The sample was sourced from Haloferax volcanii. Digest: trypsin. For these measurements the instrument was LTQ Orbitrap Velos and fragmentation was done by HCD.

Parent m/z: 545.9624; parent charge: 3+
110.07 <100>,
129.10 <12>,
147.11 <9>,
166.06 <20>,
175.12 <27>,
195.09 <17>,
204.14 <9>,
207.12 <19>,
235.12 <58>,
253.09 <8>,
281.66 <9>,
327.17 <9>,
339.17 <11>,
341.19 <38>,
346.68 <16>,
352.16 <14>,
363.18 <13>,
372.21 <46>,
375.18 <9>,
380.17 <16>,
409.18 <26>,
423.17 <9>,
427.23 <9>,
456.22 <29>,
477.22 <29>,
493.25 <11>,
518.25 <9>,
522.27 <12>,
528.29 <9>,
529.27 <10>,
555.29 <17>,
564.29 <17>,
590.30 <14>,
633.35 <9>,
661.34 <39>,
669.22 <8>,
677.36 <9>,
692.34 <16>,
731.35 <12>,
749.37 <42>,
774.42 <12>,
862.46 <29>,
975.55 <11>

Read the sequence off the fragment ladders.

The precursor is at m/z 545.9624, its charge is 3+, and its neutral mass is 1634.865 Da.

y ions in order from the C-terminus, measured from water plus a proton (19.018):
y1 147.11: +128.09 = K
y2 204.14: +57.03 = G
y3 341.19: +137.05 = H
y4 456.22: +115.03 = D
y5 555.29: +99.07 = V
y6 692.34: +137.05 = H
y7 749.37: +57.03 = G
y8 862.46: +113.09 = L/I
y9 975.55: +113.09 = L/I
Remaining mass between the last y ion and MH+: 660.32 = a stretch of undetermined residues

We read the b series from the N-terminus, starting from a proton (1.007):
b2 235.12: +234.11 = perhaps A + Y, or F + S, or H + P (order unknown)
b3 363.18: +128.06 = Q
b4 477.22: +114.04 = N
b5 590.30: +113.08 = L/I
b6 661.34: +71.04 = A
b7 774.42: +113.08 = L/I

Partial sequence: [gap 234.11]QNLALLGHVDHGK. Each L may be isoleucine.

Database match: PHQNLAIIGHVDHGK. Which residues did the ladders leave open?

234.11: PH, 234.112 by calculation
Its calculated mass is 1634.864 Da, and the precursor gives 1634.865.

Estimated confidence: confident
Peak labels:
y1	147.11
y2	204.14
y3	341.19
y4	456.22
y5	555.29
y6	692.34
y6 2+	346.68
y7	749.37
y7 2+	375.18
y8	862.46
y9	975.55
b2	235.12
b3	363.18
b4	477.22
b5	590.30
b6	661.34
b7	774.42
y1-H2O	129.10
y7-H2O	731.35
a2	207.12
a6	633.35
GH internal	195.09
DH internal	253.09
HVD internal	352.16
HQN internal	380.17
GHVD internal	409.18
HQNL internal	493.25
immonium H	110.07